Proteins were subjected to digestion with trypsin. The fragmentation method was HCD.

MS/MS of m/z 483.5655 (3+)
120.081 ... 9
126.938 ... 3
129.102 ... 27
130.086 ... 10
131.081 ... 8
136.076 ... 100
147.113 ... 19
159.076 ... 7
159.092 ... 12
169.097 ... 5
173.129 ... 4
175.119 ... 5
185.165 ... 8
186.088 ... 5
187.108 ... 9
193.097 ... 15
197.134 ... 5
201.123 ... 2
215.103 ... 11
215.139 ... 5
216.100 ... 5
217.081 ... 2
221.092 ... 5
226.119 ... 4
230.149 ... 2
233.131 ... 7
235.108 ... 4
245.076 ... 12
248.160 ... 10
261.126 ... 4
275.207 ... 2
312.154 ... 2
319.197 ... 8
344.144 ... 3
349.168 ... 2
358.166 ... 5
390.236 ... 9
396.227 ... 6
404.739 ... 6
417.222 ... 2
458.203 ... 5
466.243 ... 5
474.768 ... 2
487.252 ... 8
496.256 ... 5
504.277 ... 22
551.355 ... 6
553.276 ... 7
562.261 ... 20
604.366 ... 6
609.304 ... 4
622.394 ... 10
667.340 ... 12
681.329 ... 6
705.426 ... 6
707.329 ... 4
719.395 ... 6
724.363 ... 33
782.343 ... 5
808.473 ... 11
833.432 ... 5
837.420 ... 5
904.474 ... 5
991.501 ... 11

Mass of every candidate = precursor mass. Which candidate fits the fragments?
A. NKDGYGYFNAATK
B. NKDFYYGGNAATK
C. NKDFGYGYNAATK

C, peptide NKDFGYGYNAATK. Match counts for b and y ions: 6 for A, 6 for B and 9 for C.

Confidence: 0.99
Fragment annotation:
immonium F 120.081
y1-H2O 129.102
y1-NH3 130.086
immonium Y 136.076
y1 147.113
int NA 186.088
y4-NH3 2+ 187.108
int GY-CO 193.097
int GY 221.092
b2-NH3 226.119
y2-H2O 230.149
y2 248.160
y3 319.197
y4 390.236
y5-NH3 487.252
y5 504.277
b5 562.261
y6 667.340
y7-NH3 707.329
y7 724.363
b7 782.343